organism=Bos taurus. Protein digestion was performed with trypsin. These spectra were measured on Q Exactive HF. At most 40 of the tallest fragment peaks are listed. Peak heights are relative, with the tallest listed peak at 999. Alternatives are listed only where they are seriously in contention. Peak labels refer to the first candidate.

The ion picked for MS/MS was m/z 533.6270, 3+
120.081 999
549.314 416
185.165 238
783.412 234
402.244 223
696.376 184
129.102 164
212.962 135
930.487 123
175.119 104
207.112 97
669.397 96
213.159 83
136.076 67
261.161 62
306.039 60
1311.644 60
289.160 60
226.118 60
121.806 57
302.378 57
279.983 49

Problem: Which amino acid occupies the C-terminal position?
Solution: R (arginine).

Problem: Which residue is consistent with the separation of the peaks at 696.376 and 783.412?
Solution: Observed 87.036, residue mass 87.032, matched to serine (S).

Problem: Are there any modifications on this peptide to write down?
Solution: No, none to report.

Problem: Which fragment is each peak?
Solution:
175.119,y1 +R
289.160,y2 +N
402.244,y3 +L
549.314,y4 +F
696.376,y5 +F
783.412,y6 +S
930.487,y7 +F
213.159,b2 +LV
669.397,b6
185.165,a2
261.161,int. FL
120.081,Imm-F

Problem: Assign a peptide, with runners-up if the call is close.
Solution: LVDKNVFSFFLNR (prob. 99%)

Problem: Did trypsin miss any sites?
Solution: Missed cleavages: 1; C-terminal to K4.

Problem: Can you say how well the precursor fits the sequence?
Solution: Calculated m/z 533.6278 implies an error of -1.6 ppm.

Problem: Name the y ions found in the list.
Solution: y1, y2, y3, y4, y5, y6 and y7.